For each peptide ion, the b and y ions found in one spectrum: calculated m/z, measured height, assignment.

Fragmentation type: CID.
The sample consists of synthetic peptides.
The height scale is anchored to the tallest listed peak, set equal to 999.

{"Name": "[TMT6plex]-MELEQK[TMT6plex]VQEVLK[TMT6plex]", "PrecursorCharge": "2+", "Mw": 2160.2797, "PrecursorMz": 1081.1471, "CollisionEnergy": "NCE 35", "mz_values": [836.97, 787.44, 1217.70, 1672.93, 1573.87, 944.60, 893.51, 376.28, 490.25, 845.53, 732.38, 1316.76, 489.36, 588.43, 1786.02, 715.46, 1444.82, 901.05, 717.47, 1301.86, 1429.91, 722.92, 860.44, 1672.04, 603.34, 1558.96, 651.43, 361.21, 658.89, 779.98, 609.35, 1801.08, 472.80], "intensity_values": [999, 969, 709, 689, 679, 669, 659, 609, 569, 549, 519, 519, 500, 500, 500, 460, 410, 400, 350, 350, 330, 300, 290, 280, 240, 200, 150, 130, 120, 120, 90, 60, 20], "annotation": ["b(10)++", "b(9)++", "b(6)", "b(10)", "b(9)", "y(6)", "b(11)++", "y(1)", "b(2)", "y(5)", "b(4)", "b(7)", "y(2)", "y(3)", "b(11)", "y(8)++", "b(8)", "y(11)++", "y(4)", "y(7)", "y(8)", "b(8)++", "b(5)", "y(10)", "b(3)", "y(9)", "y(7)++", "b(1)", "b(7)++", "y(9)++", "b(6)++", "y(11)", "y(6)++"]}

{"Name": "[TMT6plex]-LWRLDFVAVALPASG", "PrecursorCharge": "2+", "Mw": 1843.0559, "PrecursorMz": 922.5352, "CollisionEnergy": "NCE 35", "mz_values": [700.92, 757.46, 885.02, 1513.91, 665.40, 841.50, 615.86, 1329.79, 1400.83, 331.16, 343.25, 805.98, 1159.68, 1060.61, 1230.72, 1501.82, 658.37, 685.43, 751.41, 444.25, 515.28, 614.35, 784.46, 529.33, 798.52], "intensity_values": [999, 799, 689, 270, 240, 200, 160, 120, 110, 90, 50, 50, 50, 40, 40, 40, 30, 30, 30, 20, 20, 20, 20, 10, 10], "annotation": ["b(10)++", "b(11)++", "b(14)++", "b(11)", "b(9)++", "b(13)++", "b(8)++", "b(9)", "b(10)", "y(4)", "b(1)", "b(12)++", "b(7)", "b(6)", "b(8)", "y(14)", "y(13)++", "b(3)", "y(14)++", "y(5)", "y(6)", "y(7)", "y(9)", "b(2)", "b(4)"]}

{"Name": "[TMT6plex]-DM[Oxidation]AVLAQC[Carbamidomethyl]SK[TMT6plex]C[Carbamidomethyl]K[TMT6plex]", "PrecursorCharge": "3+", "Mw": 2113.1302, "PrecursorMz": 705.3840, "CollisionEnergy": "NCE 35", "mz_values": [980.60, 726.91, 670.36, 811.96, 776.44, 570.82, 662.34, 789.92, 634.85, 345.20, 536.31, 885.48, 846.46, 869.94, 376.28, 490.80, 775.42, 563.27, 492.23, 893.56, 974.52, 1140.63, 447.29, 1339.72, 1134.55, 1221.58, 1268.69, 1452.81, 1738.87, 268.66], "intensity_values": [999, 809, 729, 599, 509, 480, 470, 440, 430, 420, 420, 420, 350, 350, 310, 310, 310, 150, 130, 120, 120, 110, 100, 50, 40, 20, 20, 20, 20, 10], "annotation": ["y(4)", "y(8)++", "y(7)++", "y(10)++", "y(9)++", "y(5)++", "b(4)", "b(10)++", "y(6)++", "b(1)", "y(2)", "y(11)++", "b(6)", "b(11)++", "y(1)", "y(4)++", "b(5)", "b(3)", "b(2)", "y(3)", "b(7)", "y(5)", "y(3)++", "y(7)", "b(8)", "b(9)", "y(6)", "y(8)", "b(11)", "y(2)++"]}

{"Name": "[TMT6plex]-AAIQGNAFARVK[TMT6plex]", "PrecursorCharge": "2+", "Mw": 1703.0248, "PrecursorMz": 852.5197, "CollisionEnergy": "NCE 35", "mz_values": [1219.71, 1091.65, 372.24, 485.33, 613.39, 615.35, 1403.83, 1332.79, 702.48, 301.21, 376.28, 784.45, 1328.76, 920.59, 664.89, 475.34, 1229.70, 1002.56, 1034.63, 631.45, 1073.59, 670.41, 855.49, 666.90, 610.36, 546.33, 460.80, 517.82, 849.55], "intensity_values": [999, 979, 799, 649, 549, 549, 509, 500, 450, 420, 310, 310, 230, 220, 210, 200, 200, 190, 180, 170, 160, 140, 120, 110, 90, 50, 20, 10, 10], "annotation": ["y(9)", "y(8)", "b(2)", "b(3)", "b(4)", "b(10)++", "y(11)", "y(10)", "y(4)", "b(1)", "y(1)", "b(6)", "b(11)", "y(6)", "b(11)++", "y(2)", "b(10)", "b(8)", "y(7)", "y(3)", "b(9)", "b(5)", "b(7)", "y(10)++", "y(9)++", "y(8)++", "y(6)++", "y(7)++", "y(5)"]}

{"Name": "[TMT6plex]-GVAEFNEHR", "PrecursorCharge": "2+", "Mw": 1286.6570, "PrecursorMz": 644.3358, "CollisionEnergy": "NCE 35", "mz_values": [976.49, 312.18, 1113.55, 586.34, 702.33, 902.41, 557.28, 847.45, 386.26, 457.30, 287.19, 733.41, 831.37, 555.26, 1001.48, 278.14, 441.22, 501.24], "intensity_values": [999, 599, 330, 320, 280, 180, 160, 150, 140, 90, 70, 60, 60, 50, 40, 20, 20, 20], "annotation": ["b(7)", "y(2)", "b(8)", "b(4)", "y(5)", "y(7)", "b(8)++", "b(6)", "b(2)", "b(3)", "b(1)", "b(5)", "y(6)", "y(4)", "y(8)", "y(4)++", "y(3)", "y(8)++"]}

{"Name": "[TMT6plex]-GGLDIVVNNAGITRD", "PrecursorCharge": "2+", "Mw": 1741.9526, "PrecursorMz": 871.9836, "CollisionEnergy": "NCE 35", "mz_values": [572.32, 1171.64, 784.48, 685.41, 805.46, 959.49, 1058.56, 883.55, 1286.67, 997.59, 457.30, 860.42, 1111.63, 1182.67, 344.21, 632.34, 746.38, 561.30, 1239.69, 1352.77, 728.89, 1399.75, 1456.78, 287.19, 373.69, 391.19, 1453.82, 504.28], "intensity_values": [999, 799, 340, 280, 280, 230, 230, 120, 110, 100, 80, 80, 70, 70, 60, 60, 60, 50, 50, 50, 30, 30, 30, 20, 20, 20, 20, 10], "annotation": ["b(4)", "y(11)", "b(6)", "b(5)", "b(14)++", "y(9)", "y(10)", "b(7)", "y(12)", "b(8)", "b(3)", "y(8)", "b(9)", "b(10)", "b(2)", "y(6)", "y(7)", "y(5)", "b(11)", "b(12)", "y(14)++", "y(13)", "y(14)", "b(1)", "y(7)++", "y(3)", "b(13)", "y(4)"]}